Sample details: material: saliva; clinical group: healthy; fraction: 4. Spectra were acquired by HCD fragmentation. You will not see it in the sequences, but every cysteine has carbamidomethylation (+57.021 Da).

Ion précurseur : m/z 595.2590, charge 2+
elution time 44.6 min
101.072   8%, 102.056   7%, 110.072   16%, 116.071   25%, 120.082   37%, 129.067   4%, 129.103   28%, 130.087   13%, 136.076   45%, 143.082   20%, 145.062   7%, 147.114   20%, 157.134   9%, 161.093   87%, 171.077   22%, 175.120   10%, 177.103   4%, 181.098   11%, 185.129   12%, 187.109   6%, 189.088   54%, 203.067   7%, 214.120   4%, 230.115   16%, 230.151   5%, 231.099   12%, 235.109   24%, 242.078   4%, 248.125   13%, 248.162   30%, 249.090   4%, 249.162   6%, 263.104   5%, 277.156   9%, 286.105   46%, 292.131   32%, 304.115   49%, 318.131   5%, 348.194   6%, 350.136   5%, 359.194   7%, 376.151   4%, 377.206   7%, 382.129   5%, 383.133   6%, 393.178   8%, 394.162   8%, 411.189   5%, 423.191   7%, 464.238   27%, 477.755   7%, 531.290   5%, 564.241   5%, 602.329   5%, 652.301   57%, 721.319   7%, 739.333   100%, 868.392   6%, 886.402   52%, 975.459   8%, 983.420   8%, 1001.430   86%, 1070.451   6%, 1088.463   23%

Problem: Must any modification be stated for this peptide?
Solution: The answer is no.

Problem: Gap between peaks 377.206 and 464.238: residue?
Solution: It works out to 87.032, which fits serine (S) (residue mass 87.032).

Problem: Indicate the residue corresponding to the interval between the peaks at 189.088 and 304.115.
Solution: It works out to 115.027, which fits aspartate (D) (residue mass 115.027).

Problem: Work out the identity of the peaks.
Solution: 147.114 y1, 248.162 y2, 377.206 y3, 464.238 y4, 652.301 y6, 739.333 y7, 886.402 y8, 1001.430 y9, 1088.463 y10, 189.088 b2, 304.115 b3, 129.103 y1-18, 130.087 y1-17, 230.151 y2-18, 359.194 y3-18, 721.319 y7-18, 868.392 y8-18, 983.420 y9-18, 1070.451 y10-18, 171.077 b2-18, 286.105 b3-18, 161.093 a2, 145.062 internal SG, 203.067 internal SD, 231.099 internal ET, 235.109 internal FS, 263.104 internal DF, 292.131 internal FSG, 318.131 internal SET, 350.136 internal SDF, 102.056 immonium E, 120.082 immonium F

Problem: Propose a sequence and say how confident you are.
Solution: TSDFSGMSETK (99%)